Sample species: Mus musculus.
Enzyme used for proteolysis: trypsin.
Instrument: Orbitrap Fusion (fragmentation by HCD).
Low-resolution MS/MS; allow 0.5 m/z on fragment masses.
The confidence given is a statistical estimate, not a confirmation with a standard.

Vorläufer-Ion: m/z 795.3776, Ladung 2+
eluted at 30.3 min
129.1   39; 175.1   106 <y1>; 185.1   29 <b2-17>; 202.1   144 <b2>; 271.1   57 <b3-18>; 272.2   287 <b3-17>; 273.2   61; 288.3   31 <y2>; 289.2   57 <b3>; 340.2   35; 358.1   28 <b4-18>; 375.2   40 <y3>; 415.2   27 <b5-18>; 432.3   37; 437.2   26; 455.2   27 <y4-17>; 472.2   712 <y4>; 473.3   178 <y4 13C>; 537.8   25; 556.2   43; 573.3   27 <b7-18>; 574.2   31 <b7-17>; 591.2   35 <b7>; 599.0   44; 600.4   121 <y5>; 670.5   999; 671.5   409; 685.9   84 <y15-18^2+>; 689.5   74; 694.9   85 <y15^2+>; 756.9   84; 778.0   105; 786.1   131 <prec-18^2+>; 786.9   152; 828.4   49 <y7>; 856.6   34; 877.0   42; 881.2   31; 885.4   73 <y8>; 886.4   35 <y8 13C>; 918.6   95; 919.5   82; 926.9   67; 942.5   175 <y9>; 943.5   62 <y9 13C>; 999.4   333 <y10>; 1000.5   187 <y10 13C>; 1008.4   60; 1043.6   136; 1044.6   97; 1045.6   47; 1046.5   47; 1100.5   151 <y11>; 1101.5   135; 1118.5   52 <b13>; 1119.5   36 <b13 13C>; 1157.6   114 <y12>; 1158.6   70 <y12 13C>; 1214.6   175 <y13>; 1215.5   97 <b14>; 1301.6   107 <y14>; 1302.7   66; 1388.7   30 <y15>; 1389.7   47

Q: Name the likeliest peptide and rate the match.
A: SNSSGGTGGGDLQPSLR (high)